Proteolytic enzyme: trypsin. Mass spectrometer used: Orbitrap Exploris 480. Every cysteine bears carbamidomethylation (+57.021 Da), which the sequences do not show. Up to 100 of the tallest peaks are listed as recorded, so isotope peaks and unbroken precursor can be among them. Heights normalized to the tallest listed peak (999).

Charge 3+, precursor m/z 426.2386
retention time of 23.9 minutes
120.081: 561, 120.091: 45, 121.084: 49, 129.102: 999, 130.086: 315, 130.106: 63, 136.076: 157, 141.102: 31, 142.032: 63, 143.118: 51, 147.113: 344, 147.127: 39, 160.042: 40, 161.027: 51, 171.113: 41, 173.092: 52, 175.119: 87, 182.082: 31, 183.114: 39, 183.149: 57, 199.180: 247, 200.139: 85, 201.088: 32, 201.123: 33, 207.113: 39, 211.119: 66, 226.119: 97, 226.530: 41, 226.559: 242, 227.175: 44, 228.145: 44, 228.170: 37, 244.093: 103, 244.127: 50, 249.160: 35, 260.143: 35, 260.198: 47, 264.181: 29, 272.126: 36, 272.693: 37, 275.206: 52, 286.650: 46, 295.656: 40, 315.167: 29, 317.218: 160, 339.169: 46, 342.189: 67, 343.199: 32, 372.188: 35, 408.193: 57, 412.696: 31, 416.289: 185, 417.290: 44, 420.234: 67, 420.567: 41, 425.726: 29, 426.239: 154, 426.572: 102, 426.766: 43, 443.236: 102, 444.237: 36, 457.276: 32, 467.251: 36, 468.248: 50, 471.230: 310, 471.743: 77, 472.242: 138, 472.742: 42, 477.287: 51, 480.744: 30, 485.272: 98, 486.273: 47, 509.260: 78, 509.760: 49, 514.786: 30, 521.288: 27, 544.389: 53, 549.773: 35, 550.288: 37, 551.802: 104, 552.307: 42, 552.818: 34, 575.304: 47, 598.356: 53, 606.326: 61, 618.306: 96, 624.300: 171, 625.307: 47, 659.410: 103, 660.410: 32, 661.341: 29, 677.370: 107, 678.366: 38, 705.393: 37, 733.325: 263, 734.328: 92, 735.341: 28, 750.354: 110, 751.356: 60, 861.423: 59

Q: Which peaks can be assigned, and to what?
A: 147.113 = y1 | 260.198 = y2 | 317.218 = y3 | 416.289 = y4 | 544.389 = y5 | 272.693 = y5(2+) | 659.410 = y6 | 228.145 = b2 | 342.189 = b3 | 471.230 = b4 | 618.306 = b5 | 733.325 = b6 | 861.423 = b7 | 480.744 = b8(2+) | 509.260 = b9(2+) | 129.102 = y1-H2O | 130.086 = y1-NH3 | 264.181 = y5-NH3(2+) | 211.119 = b2-NH3 | 471.743 = b8-H2O(2+) | 472.242 = b8-NH3(2+) | 443.236 = a4 | 420.234 = parent-H2O(3+) | 426.239 = parent(3+) | 343.199 = int(DKV) | 120.081 = imm. F | 121.084 = imm. F+i | 130.106 = y1-H2O+i | 417.290 = y4+i | 420.567 = parent-H2O(3+)+i | 426.572 = parent(3+)+i | 444.237 = a4+i | 472.742 = b8-NH3(2+)+i | 509.760 = b9(2+)+i | 660.410 = y6+i | 734.328 = b6+i

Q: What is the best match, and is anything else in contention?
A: ARNEFDKVGLK
Assignment confidence: 99%

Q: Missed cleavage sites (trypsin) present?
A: The enzyme failed to cut after R2 and K7, giving a count of 2.

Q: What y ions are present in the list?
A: y1, y2, y3, y4, y5 and y6.